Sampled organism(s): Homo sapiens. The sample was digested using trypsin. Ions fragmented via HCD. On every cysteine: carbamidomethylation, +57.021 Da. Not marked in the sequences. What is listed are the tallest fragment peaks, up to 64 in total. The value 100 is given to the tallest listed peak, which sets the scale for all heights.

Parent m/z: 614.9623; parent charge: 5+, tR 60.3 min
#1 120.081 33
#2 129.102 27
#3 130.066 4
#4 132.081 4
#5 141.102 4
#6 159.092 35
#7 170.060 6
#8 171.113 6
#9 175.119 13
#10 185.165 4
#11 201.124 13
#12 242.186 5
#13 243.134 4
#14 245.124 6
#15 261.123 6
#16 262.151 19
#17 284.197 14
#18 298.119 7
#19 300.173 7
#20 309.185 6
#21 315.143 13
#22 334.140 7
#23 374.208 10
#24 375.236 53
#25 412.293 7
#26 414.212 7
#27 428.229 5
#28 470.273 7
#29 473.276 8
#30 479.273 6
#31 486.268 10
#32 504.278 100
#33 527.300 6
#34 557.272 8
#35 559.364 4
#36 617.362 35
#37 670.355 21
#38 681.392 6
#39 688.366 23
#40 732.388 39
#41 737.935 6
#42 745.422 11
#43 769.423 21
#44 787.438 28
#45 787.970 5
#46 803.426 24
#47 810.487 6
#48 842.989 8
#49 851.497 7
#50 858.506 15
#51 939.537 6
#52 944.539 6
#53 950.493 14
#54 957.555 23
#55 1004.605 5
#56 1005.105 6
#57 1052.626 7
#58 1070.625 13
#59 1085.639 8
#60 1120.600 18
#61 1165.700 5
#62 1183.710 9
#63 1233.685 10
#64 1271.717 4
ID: EGKPYLVLGLLWQVIKIGLFADIELSR 0.99
Modifications: none; Elemental formula: C147H236N34O37; Theoretical neutral mass: 3069.7631 Da; Error: +3.9 ppm; Protein: Plastin-2 (LCP1, P13796); Protein positions: 218-244; Protein's organism: Homo sapiens; Precursor neutral mass: 3069.775 Da
Peaks accounted for:
#1 120.081 33 [immonium F]
#2 129.102 27 [unassigned]
#3 130.066 4 [unassigned]
#4 132.081 4 [unassigned]
#5 141.102 4 [unassigned]
#6 159.092 35 [immonium W]
#7 170.060 6 [unassigned]
#8 171.113 6 [internal-LG]
#9 175.119 13 [y1]
#10 185.165 4 [unassigned]
#11 201.124 13 [internal-LS]
#12 242.186 5 [internal-IK]
#13 243.134 4 [internal-IE]
#14 245.124 6 [y2-NH3]
#15 261.123 6 [internal-PY]
#16 262.151 19 [y2]
#17 284.197 14 [internal-LGL]
#18 298.119 7 [unassigned]
#19 300.173 7 [internal-LW]
#20 309.185 6 [y5 2+]
#21 315.143 13 [internal-WQ]
#22 334.140 7 [internal-FAD]
#23 374.208 10 [internal-PYL]
#24 375.236 53 [y3]
#25 412.293 7 [internal-IKIG]
#26 414.212 7 [internal-WQV]
#27 428.229 5 [internal-LWQ]
#28 470.273 7 [b9-H2O 2+]
#29 473.276 8 [internal-PYLV]
#30 479.273 6 [b9 2+]
#31 486.268 10 [y4-H2O]
#32 504.278 100 [y4]
#33 527.300 6 [b10-NH3 2+]
#34 557.272 8 [b5-H2O]
#35 559.364 4 [unassigned]
#36 617.362 35 [y5]
#37 670.355 21 [b6-H2O]
#38 681.392 6 [y12 2+]
#39 688.366 23 [b6]
#40 732.388 39 [y6]
#41 737.935 6 [y13 2+]
#42 745.422 11 [unassigned]
#43 769.423 21 [b7-H2O]
#44 787.438 28 [b7]
#45 787.970 5 [unassigned]
#46 803.426 24 [y7]
#47 810.487 6 [unassigned]
#48 842.989 8 [y15-NH3 2+]
#49 851.497 7 [y15 2+]
#50 858.506 15 [unassigned]
#51 939.537 6 [b9-H2O]
#52 944.539 6 [y16 2+]
#53 950.493 14 [y8]
#54 957.555 23 [unassigned]
#55 1004.605 5 [b18 2+]
#56 1005.105 6 [b18 2+ M+1]
#57 1052.626 7 [unassigned]
#58 1070.625 13 [b10]
#59 1085.639 8 [unassigned]
#60 1120.600 18 [y10]
#61 1165.700 5 [b11-H2O]
#62 1183.710 9 [b11]
#63 1233.685 10 [y11]
#64 1271.717 4 [unassigned]